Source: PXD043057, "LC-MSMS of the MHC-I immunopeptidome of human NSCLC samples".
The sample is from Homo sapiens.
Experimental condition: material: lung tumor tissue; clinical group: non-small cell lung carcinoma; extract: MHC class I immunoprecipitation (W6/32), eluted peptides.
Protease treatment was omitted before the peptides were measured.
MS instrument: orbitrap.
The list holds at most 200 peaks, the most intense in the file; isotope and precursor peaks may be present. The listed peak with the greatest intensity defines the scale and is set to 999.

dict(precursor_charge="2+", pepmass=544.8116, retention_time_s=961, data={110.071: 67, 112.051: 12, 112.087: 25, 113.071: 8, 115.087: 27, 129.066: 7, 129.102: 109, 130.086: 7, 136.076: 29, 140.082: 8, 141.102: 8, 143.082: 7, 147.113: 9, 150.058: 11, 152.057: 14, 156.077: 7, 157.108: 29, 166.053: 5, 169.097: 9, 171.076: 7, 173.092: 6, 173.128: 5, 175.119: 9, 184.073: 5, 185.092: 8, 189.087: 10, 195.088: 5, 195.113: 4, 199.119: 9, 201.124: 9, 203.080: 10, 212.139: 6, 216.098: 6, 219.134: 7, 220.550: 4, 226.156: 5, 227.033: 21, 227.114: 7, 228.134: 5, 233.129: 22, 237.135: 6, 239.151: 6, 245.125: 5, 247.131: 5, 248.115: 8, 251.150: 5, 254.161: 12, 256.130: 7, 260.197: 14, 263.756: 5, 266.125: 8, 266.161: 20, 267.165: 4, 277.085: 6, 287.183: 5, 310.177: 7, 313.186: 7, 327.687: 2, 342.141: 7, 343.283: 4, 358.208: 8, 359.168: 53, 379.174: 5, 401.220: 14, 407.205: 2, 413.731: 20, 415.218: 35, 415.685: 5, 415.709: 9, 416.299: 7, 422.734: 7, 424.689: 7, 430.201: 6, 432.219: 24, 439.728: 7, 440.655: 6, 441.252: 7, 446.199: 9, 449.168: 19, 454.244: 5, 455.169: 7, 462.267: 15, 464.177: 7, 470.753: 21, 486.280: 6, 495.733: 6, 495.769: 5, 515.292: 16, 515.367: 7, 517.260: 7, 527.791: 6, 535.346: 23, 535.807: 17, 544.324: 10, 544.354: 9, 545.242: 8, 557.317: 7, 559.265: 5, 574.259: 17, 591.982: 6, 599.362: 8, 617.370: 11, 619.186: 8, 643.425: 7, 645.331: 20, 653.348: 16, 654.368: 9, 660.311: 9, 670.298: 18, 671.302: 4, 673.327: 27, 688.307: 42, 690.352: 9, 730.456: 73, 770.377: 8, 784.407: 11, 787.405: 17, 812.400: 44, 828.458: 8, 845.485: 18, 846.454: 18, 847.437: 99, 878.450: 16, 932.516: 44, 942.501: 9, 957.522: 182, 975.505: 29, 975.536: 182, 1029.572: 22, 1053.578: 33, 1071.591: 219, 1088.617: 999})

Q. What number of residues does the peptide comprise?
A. The peptide has 9 residues.

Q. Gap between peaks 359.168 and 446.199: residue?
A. Spacing 87.031 -> serine (S), residue mass 87.032.

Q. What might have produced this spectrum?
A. RSDSQVRKL
Reliability: confident
Other contenders: n/a

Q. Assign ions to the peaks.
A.
- 1088.617: prec
- 957.522: b8
- 730.456: y6
- 359.168: b3
- 812.400: b7-17
- 932.516: y8
- 415.218: b7^2
- 673.327: b6
- 112.087: imm(R-17)
- 470.753: b8-17^2
- 645.331: a6
- 845.485: y7
- 535.807: prec-18^2
- 574.259: b5
- 260.197: y2
- 446.199: b4
- 828.458: y7-17
- 515.367: y4
- 416.299: y3
- 227.114: b2-17
- 643.425: y5
- 342.141: b3-17

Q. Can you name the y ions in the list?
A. y2, y3, y4, y5, y6, y7 and y8.

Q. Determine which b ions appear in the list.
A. b3, b4, b5, b6, b7 and b8.